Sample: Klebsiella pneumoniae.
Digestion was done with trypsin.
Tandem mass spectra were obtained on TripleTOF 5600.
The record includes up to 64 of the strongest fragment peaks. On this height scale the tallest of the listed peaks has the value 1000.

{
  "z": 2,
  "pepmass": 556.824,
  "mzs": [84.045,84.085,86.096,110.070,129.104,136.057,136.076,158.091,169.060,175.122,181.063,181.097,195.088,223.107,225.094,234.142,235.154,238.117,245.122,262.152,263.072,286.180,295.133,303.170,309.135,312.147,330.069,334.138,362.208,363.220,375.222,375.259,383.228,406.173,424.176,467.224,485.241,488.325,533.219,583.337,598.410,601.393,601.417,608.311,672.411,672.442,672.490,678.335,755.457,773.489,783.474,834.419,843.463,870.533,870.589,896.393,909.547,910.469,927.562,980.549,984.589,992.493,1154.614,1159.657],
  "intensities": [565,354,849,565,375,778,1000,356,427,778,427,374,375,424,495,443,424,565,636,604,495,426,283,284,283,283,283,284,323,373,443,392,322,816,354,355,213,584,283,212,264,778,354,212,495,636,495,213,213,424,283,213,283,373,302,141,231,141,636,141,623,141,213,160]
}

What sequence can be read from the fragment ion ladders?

For precursor m/z 556.824 and charge 2+: neutral mass 1111.633 Da.

The y ladder begins at 19.018 (water plus a proton) and is read from the C-terminus:
y1 175.122: +156.104 = R
y2 262.152: +87.030 = S
y4 488.325: +226.173 = perhaps L/I + L/I
y5 601.393: +113.068 = L/I
y6 672.442: +71.049 = A
y7 773.489: +101.047 = T
y8 870.533: +97.044 = P
y9 927.562: +57.029 = G
y10 984.589: +57.027 = G
Mass difference, last y ion to MH+: 128.05 = Q

These singly charged ions give only part of the sequence: QGGPTAL{226.173}SR. Each L may be isoleucine.

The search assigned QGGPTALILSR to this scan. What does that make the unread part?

IL weighs 226.168, for the gap of 226.173.
Its calculated mass is 1111.635 Da, and the precursor gives 1111.633.

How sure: 99%
Annotation:
86.096: L/I immonium
175.122: y_1
601.393: y_5
245.122: y_2-NH3
672.442: y_6
927.562: y_9
984.589: y_10
262.152: y_2
488.325: y_4
84.045: Q-NH3 immonium
225.094: b_3-H2O
169.060: b_2-NH3
773.489: y_7
870.533: y_8
158.091: a_2
424.176: b_5-NH3
383.228: internal PTAL
909.547: y_9-H2O
608.311: b_7-NH3